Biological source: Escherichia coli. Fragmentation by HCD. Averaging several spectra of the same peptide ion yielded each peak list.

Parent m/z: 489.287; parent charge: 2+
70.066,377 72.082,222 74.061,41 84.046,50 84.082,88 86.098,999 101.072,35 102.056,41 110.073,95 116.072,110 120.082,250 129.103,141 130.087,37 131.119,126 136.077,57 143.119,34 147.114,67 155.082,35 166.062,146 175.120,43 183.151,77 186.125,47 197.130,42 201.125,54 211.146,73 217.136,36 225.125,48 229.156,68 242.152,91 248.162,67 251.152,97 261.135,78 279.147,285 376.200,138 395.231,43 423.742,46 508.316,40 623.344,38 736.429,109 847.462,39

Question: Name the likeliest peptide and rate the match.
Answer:
* LQLDLFTK (99%)

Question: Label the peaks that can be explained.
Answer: immonium T (74.061), immonium Q-NH3 (84.046), immonium K-NH3 (84.082), immonium L/I (86.098), immonium Q (101.072), immonium F (120.082), y1-H2O (129.103), y1-NH3 (130.087), y1 (147.114), b2-NH3 (225.125), b2 (242.152), y2 (248.162), y3 (395.231), y7-H2O++ (423.742), y4 (508.316), y5 (623.344), y6 (736.429), y7-NH3 (847.462)

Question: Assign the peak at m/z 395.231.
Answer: At m/z 395.231 the ion is y3, which denotes the last 3 residues (FTK), charge 1+.